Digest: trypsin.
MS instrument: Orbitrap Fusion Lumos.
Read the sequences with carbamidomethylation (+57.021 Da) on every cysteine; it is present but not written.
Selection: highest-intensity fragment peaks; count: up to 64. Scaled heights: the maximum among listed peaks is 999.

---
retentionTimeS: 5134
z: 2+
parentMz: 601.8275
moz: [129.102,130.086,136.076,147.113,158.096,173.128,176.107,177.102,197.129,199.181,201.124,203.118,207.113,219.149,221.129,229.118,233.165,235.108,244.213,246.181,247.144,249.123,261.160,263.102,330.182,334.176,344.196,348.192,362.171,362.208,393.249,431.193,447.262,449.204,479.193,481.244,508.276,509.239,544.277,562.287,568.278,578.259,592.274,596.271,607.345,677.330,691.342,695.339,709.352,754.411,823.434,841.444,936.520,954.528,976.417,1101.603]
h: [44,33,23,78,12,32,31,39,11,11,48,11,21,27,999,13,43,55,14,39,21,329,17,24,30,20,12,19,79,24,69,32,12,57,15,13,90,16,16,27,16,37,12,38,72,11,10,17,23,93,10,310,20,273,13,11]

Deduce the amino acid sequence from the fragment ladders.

The neutral mass of the precursor (m/z 601.8275, 2+) is 1201.640 Da.

The y series is read from the C-terminus and starts from water plus a proton (19.018):
y1 147.113: +128.095 = K
y2 246.181: +99.068 = V
y3 393.249: +147.068 = F
y4 508.276: +115.027 = D
y5 607.345: +99.069 = V
y6 754.411: +147.066 = F
y7 841.444: +87.033 = S
y8 954.528: +113.084 = L/I
y9 1101.603: +147.075 = F
From the last y ion to the whole peptide (MH+): 101.04 = T

b series, N-terminal residue first, counted from a proton (1.007):
b2 249.123: +248.116 = possibly F + T (order not shown)
b3 362.208: +113.085 = L/I

The matched sequence, TFLSFVDFVK, has a theoretical mass of 1201.638 Da. Caveat: nothing in these steps tells L from I.

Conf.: high
Peak assignments:
147.11,y1
246.18,y2
393.25,y3
508.28,y4
607.35,y5
754.41,y6
841.44,y7
954.53,y8
1101.60,y9
249.12,b2
362.21,b3
129.10,y1-H2O
130.09,y1-NH3
823.43,y7-H2O
936.52,y8-H2O
344.20,b3-H2O
221.13,a2
173.13,LS-CO internal
201.12,LS internal
207.11,SF-CO internal
219.15,FV-CO internal
233.17,FL-CO internal
235.11,SF internal
247.14,FV internal
261.16,FL internal
263.10,DF internal
330.18,FLS-H2O internal
334.18,SFV internal
348.19,FLS internal
362.17,FVD internal
447.26,LSFV internal
449.20,SFVD internal
509.24,FVDF internal